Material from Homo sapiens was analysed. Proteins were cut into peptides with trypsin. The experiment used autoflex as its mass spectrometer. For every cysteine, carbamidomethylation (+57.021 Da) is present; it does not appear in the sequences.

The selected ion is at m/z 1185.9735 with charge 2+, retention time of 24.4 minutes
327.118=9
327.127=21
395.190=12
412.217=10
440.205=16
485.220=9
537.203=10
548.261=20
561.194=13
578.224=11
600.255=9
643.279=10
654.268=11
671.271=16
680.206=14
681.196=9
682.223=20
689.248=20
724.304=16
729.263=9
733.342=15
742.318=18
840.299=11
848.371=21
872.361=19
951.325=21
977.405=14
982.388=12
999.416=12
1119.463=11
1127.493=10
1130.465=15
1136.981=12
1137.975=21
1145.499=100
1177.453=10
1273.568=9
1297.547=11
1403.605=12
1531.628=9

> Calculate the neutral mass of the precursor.
Multiplying (m/z − 1.00728) by 2 gives a neutral mass of 2369.932 Da.

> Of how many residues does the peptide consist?
Length: 21 residues.

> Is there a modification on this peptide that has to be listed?
Yes. What should be reported: phosphorylation on S3.

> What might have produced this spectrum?
EQS[Phospho]ICAAEEQPAEDGQGETNK
Estimated confidence: 0.99
Other possibilities: none found

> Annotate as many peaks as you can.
[(548.261, "y5"), (733.342, "y7 +GQ"), (848.371, "y8 +D"), (977.405, "y9 +E"), (1145.499, "y11 +PA"), (1273.568, "y12 +Q"), (1531.628, "y14 +EE"), (840.299, "b7"), (1127.493, "y11-H2O"), (327.127, "b3-H3PO4"), (440.205, "b4-H3PO4"), (600.255, "b5-H3PO4"), (680.206, "b5-H2O"), (681.196, "b5-NH3"), (671.271, "b6-H3PO4"), (742.318, "b7-H3PO4"), (951.325, "b8-H2O"), (1136.981, "precursor-H3PO4²⁺"), (1177.453, "precursor-NH3²⁺")]

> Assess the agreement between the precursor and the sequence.
The calculated m/z comes out at 1185.9732, for an error of +0.2 ppm.

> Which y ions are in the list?
y5, y7, y8, y9, y11, y12 and y14.

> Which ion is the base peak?
The annotation at m/z 1145.499 is y11, which stands for the last 11 residues (PAEDGQGETNK), charge 1+.